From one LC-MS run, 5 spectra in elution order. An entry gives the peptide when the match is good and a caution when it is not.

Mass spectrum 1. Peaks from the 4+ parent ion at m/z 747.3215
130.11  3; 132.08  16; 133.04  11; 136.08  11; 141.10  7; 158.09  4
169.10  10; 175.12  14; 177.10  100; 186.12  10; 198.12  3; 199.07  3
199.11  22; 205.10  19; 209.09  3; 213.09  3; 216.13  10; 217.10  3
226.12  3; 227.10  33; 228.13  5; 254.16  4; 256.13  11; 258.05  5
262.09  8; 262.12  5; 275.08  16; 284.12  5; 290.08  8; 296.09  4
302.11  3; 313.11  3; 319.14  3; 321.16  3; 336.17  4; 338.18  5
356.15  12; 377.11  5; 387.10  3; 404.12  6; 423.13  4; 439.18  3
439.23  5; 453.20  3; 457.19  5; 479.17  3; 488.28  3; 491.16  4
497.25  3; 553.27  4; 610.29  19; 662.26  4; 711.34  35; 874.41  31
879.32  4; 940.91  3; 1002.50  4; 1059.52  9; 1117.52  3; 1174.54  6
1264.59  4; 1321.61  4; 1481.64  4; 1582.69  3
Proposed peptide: GFNC[+57.0215]ESKPEPEETC[+57.0215]FDK[+57.0215]YTGNTYR, very low, 35%; GFNC[+57.0215]ESK[+57.0215]PEPEETC[+57.0215]FDKYTGNTYR, very low, 10%; GFNC[+57.0215]ESKPEPEETC[+57.0215]FD[+57.0215]KYTGNTYR, very low, 10%; GFNC[+57.0215]E[+57.0215]SKPEPEETC[+57.0215]FDKYTGNTYR, very low, 10%
The site of the modification is ambiguous.
Annotated peaks, taking the likeliest candidate: a2 (177.10); y6 (711.34); internal PE (227.10); y7 (874.41); internal PE-CO (199.11); b2 (205.10); y5 (610.29); internal NC[+57.0215] (275.08); y1 (175.12); internal EPE (356.15); immonium C(cam) (133.04); immonium Y (136.08); internal SK (216.13); y8 (1059.52); internal C[+57.0215]E (290.08); internal TC[+57.0215] (262.09); y9 (1174.54); internal NC[+57.0215]E (404.12); internal FN (262.12); y3 (439.23); internal PEET (457.19); y2 (338.18); internal C[+57.0215]ES (377.11); y10 (1321.61); y1-NH3 (158.09); y4 (553.27); internal C[+57.0215]FD (423.13); y11 (1481.64); internal NC[+57.0215]ES (491.16); internal PE-H2O (209.09); internal SK-H2O (198.12); internal PEPE (453.20); b3-NH3 (302.11); y2-NH3 (321.16); b3 (319.14); b4 (479.17); y12 (1582.69)

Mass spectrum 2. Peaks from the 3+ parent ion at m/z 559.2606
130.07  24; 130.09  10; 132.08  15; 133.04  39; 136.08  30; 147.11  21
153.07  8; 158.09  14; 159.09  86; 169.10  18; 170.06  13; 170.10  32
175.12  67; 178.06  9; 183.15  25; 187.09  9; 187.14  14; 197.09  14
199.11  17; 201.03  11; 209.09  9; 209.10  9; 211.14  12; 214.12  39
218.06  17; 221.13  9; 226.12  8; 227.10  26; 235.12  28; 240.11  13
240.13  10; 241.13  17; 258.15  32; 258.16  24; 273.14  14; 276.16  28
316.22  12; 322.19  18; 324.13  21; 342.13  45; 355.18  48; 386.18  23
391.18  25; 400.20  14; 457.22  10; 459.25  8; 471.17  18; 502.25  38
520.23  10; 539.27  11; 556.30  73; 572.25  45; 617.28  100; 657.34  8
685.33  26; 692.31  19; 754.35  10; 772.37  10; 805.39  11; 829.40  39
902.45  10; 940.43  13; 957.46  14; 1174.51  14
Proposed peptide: TFHADIC[+57.0215]TLPEDEK, high, 99%
Theoretical neutral mass: 1674.7559 Da
Precursor mass error: +2.4 ppm
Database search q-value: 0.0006
Species: Equus caballus
Annotated peaks: y5 (617.28); b5 (572.25); internal PED (342.13); immonium C(cam) (133.04); y2-H2O (258.15); y2 (276.16); b6 (685.33); y3 (391.18); b3 (386.18); y1 (147.11); internal HAD (324.13); internal PEDE (471.17); y1-NH3 (130.09); b4 (457.22); y4 (520.23); y3-H2O^2 (187.09); a2 (221.13); a6 (657.34)

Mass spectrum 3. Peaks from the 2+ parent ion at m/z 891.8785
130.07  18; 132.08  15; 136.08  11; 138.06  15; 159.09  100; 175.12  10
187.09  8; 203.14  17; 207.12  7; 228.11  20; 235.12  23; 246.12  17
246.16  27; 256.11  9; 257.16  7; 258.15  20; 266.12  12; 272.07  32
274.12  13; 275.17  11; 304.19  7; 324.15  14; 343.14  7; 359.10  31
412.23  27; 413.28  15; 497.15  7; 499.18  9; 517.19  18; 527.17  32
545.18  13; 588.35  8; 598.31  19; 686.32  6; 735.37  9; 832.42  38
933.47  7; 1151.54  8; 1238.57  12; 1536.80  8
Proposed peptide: C[+57.0215]Q[-17.0265]SWSSMTPHWHQK, medium, 75%
Annotated peaks: immonium W (159.09); y6 (832.42); b4-H2O (527.17); b2 (272.07); b3 (359.10); y3 (412.23); internal PH (235.12); y2-NH3 (258.15); y4 (598.31); a4 (517.19); internal SW-CO (246.12); internal HW (324.15); internal SW (274.12); b4 (545.18); internal HQ (266.12); y10 (1238.57); y2 (275.17); internal SW-H2O (256.11); y5 (735.37); y9 (1151.54); y2-H2O (257.16); y7 (933.47); internal PH-CO (207.12); internal PHWHQ (686.32)

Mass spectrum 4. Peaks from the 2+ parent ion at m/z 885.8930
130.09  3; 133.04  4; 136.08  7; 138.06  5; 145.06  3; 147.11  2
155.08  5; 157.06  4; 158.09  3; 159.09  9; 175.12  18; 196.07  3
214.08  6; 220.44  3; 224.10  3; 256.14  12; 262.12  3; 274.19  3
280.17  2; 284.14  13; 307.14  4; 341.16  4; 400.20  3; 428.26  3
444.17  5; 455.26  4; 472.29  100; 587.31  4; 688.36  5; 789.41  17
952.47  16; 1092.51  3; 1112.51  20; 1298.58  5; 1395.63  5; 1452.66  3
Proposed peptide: GSSSGPWC[+57.0215]YTTDPTVR, high, 99%
Theoretical neutral mass: 1769.7679 Da
Precursor mass error: +2.0 ppm
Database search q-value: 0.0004
Species: Equus caballus
Annotated peaks: y4 (472.29); y9 (1112.51); y1 (175.12); y7 (789.41); y8 (952.47); internal PW (284.14); internal PW-CO (256.14); immonium W (159.09); immonium Y (136.08); b3-H2O (214.08); internal GP (155.08); internal PWC[+57.0215] (444.17); y6 (688.36); y11 (1395.63); y10 (1298.58); immonium C(cam) (133.04); y4-NH3 (455.26); internal GPW (341.16); y5 (587.31); y12 (1452.66); y1-NH3 (158.09); b2 (145.06); y2 (274.19)

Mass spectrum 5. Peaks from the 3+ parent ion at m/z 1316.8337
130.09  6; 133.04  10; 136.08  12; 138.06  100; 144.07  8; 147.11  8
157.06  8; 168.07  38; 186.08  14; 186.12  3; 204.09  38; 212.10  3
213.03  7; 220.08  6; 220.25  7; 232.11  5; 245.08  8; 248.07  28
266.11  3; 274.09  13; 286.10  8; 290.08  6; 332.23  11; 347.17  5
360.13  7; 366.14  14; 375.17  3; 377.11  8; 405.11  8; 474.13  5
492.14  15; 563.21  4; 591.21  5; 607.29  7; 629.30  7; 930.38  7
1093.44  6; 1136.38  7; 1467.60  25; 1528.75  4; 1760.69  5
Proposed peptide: SC[+57.0215]EDVDEC[+57.0215]SENM[+15.9949]C[+57.0215]AQLC[+57.0215]VNYPGGYYC[+57.0215]YC[+57.0215]DGKK picked at isotope +1, medium, 75%; SC[+57.0215]EDVDEC[+57.0215]SENMC[+57.0215]AQLC[+57.0215]VNYP[+15.9949]GGYYC[+57.0215]YC[+57.0215]DGKK picked at isotope +1, very low, 10%
The site of the modification is ambiguous.
Species: Equus caballus
Annotated peaks, taking the likeliest candidate: b2 (248.07); y12 (1467.60); b4 (492.14); immonium Y (136.08); y3 (332.23); immonium C(cam) (133.04); internal C[+57.0215]ED (405.11); y1 (147.11); b3 (377.11); y5 (607.29); internal C[+57.0215]AQ (360.13); y7 (930.38); y8 (1093.44); y1-NH3 (130.09); a2 (220.08); b4-H2O (474.13); b5 (591.21); a5 (563.21); internal PGG (212.10); internal NYP (375.17)

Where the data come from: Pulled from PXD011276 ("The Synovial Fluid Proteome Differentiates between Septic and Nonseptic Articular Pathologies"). Species: Equus caballus. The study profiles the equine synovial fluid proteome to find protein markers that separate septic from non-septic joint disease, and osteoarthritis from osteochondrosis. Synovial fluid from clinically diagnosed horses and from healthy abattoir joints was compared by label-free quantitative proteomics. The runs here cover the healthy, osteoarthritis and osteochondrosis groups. Synovial fluid treated with hyaluronidase, low-abundance proteins enriched with ProteoMiner beads, on-bead trypsin digestion with RapiGest; nano-LC C18 2 h gradient, Q Exactive HF positive DDA top12 HCD; Progenesis QI label-free quantification. Sample details: material: synovial fluid; health: osteoarthritis; extract: ProteoMiner low-abundance protein enrichment, on-bead tryptic digest. Enzyme used for proteolysis: trypsin.